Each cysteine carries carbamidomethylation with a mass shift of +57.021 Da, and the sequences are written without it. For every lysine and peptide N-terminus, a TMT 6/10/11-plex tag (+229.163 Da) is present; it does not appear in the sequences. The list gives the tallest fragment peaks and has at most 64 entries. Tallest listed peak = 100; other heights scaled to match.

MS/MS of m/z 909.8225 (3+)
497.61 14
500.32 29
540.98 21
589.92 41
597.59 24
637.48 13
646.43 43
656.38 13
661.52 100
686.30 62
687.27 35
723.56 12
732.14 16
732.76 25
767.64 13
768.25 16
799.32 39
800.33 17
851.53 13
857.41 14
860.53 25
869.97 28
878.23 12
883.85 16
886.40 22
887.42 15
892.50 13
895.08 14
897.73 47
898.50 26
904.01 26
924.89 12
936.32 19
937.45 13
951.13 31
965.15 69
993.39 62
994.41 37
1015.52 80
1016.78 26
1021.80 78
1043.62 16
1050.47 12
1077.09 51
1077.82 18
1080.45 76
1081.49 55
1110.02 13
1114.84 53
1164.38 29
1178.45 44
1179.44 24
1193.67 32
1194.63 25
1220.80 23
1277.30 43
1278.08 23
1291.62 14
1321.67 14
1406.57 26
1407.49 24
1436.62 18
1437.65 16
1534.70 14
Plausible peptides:
1. QLANTEEYIDGALSGHLGEVLIR 0.99
Calculated mass: 2726.4442 Da; Cleavages seen: 18 of 22; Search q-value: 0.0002; Protein match: Small nuclear ribonucleoprotein F (Snrpf, P62307); Specificity: one end was not made by the enzyme
Identified fragments:
497.61 14 ?
500.32 29 y4
540.98 21 y10^2
589.92 41 ?
597.59 24 y11^2
637.48 13 ?
646.43 43 ?
656.38 13 b4
661.52 100 y13^2
686.30 62 y6
687.27 35 y6 isotope
723.56 12 ?
732.14 16 ?
732.76 25 b11^2
767.64 13 ?
768.25 16 b12^2
799.32 39 y7
800.33 17 y7 isotope
851.53 13 ?
857.41 14 y16^2
860.53 25 ?
869.97 28 ?
878.23 12 ?
883.85 16 ?
886.40 22 b6
887.42 15 b6 isotope
892.50 13 ?
895.08 14 ?
897.73 47 ?
898.50 26 ?
904.01 26 precursor-18^3
924.89 12 ?
936.32 19 y8
937.45 13 y8 isotope
951.13 31 ?
965.15 69 b16^2
993.39 62 y9
994.41 37 y9 isotope
1015.52 80 b7
1016.78 26 ?
1021.80 78 b17^2
1043.62 16 ?
1050.47 12 b18^2
1077.09 51 ?
1077.82 18 ?
1080.45 76 y10
1081.49 55 y10 isotope
1110.02 13 ?
1114.84 53 b19^2
1164.38 29 b20^2
1178.45 44 b8
1179.44 24 b8 isotope
1193.67 32 y11
1194.63 25 y11 isotope
1220.80 23 b21^2
1277.30 43 b22^2
1278.08 23 ?
1291.62 14 b9
1321.67 14 y13
1406.57 26 b10
1407.49 24 b10 isotope
1436.62 18 y14
1437.65 16 y14 isotope
1534.70 14 b12

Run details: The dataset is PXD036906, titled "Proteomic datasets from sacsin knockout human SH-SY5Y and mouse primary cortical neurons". The biological material was derived from Mus musculus. Protease: trypsin. Ion dissociation was performed by CID. Expect fragment mass errors of up to 0.5 m/z.